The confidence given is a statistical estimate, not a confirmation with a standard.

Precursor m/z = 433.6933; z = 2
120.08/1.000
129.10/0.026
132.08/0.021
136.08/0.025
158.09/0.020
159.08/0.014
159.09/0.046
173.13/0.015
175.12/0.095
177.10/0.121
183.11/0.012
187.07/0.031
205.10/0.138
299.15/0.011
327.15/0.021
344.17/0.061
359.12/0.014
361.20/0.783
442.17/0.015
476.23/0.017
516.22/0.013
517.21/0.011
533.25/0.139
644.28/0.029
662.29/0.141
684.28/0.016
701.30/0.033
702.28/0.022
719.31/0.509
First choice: FGEGDWR
Reliability: 99%
Modified residues: none | Molecular formula: C39H51N11O12 | Calculated monoisotopic mass: 865.3719 Da | Mass error: +0.2 ppm | Explained intensity: 95% | Protein match: 50S ribosomal protein L17 (rplQ, Q1Q167) | Species: Kuenenia stuttgartiensis | Observed mass: 865.372 Da | Peptide ends: one end was not made by the enzyme
Marked peaks: 120.08 -> imm. F; 158.09 -> y1-NH3; 159.08 -> internal GE-CO; 159.09 -> imm. W; 175.12 -> y1; 177.10 -> a2; 187.07 -> internal GE; 205.10 -> b2; 344.17 -> y2-NH3; 359.12 -> internal GEGD; 361.20 -> y2; 476.23 -> y3; 516.22 -> y4-NH3; 533.25 -> y4; 644.28 -> y5-H2O; 662.29 -> y5; 701.30 -> y6-H2O; 702.28 -> y6-NH3; 719.31 -> y6

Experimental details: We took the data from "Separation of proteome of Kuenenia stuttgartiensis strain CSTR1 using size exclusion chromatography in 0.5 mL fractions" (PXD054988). The analysed material came from Candidatus Kuenenia stuttgartensis. Experimental condition: run type: fraction series; strain: CSTR1; material: cell extract; extract: size exclusion fraction F3 (0.5 mL); fraction: F3. Digest: trypsin. Instrument: Orbitrap Fusion; fragmentation: HCD.